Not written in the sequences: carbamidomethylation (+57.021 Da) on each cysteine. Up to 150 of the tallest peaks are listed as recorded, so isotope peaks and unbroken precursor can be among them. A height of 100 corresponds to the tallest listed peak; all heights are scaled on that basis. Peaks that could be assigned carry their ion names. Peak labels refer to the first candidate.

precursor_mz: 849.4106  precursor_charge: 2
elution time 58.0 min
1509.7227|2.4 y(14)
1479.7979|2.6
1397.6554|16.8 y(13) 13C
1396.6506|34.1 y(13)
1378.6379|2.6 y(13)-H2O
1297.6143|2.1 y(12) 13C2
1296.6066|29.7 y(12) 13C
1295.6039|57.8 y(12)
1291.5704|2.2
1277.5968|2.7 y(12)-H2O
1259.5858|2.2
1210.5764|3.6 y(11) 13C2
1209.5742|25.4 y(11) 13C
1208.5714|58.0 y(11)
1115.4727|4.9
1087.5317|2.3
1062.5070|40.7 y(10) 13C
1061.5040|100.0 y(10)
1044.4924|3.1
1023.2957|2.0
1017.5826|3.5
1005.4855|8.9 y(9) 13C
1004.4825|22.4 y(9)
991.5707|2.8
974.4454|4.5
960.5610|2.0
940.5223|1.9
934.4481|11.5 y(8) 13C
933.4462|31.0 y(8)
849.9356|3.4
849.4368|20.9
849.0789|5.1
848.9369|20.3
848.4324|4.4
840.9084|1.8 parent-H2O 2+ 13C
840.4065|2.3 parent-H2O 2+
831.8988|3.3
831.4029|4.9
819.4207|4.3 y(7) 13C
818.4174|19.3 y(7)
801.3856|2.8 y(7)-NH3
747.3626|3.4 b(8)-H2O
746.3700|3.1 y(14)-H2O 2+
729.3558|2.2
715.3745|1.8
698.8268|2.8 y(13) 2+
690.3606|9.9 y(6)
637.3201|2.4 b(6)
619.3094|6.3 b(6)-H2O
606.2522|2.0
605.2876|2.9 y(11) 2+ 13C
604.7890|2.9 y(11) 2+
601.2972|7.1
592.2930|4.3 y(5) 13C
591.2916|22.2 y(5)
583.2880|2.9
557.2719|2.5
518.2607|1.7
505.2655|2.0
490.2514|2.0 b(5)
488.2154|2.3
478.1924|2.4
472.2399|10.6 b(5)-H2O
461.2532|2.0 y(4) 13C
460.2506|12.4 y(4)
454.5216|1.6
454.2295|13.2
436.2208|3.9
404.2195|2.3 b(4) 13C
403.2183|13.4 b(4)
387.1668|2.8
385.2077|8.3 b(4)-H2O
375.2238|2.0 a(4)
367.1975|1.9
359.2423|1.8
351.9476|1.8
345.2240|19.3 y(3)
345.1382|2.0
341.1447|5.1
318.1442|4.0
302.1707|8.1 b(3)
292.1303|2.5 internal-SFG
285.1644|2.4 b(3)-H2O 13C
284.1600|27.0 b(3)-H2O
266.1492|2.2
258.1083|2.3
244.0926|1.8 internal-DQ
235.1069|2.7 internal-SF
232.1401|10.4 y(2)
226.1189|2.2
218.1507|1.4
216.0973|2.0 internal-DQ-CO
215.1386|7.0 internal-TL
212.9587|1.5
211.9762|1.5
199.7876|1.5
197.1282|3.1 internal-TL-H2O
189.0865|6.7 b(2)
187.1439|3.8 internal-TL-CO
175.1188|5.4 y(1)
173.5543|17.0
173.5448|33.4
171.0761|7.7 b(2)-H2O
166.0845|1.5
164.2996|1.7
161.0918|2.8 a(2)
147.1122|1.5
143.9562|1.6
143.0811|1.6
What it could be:
  STLTSFGADQVMDLGR, confident, 99%
Chemical formula: C71H116N20O26S | Precursor error: -1.4 ppm | Matched intensity: 75% | Bond coverage: 14 of 15 | Source protein: Solute carrier family 15 member 3 (Slc15a3, Q8BPX9) | Position in protein: 177-192

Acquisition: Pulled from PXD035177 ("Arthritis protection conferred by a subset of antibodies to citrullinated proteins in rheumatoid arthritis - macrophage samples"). Material from Mus musculus was analysed. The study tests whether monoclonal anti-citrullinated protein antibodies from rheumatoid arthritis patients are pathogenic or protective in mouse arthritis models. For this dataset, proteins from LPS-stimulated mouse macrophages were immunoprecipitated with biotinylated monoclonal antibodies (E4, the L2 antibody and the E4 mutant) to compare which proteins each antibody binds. Experimental condition: material: macrophage protein extract; treatment: LPS stimulation overnight; dose: 500 ng/ml LPS; extract: immunoprecipitation with biotinylated monoclonal antibody. Proteins were proteolysed with trypsin. The fragmentation method was HCD, and the measurements were made on Orbitrap Fusion Lumos.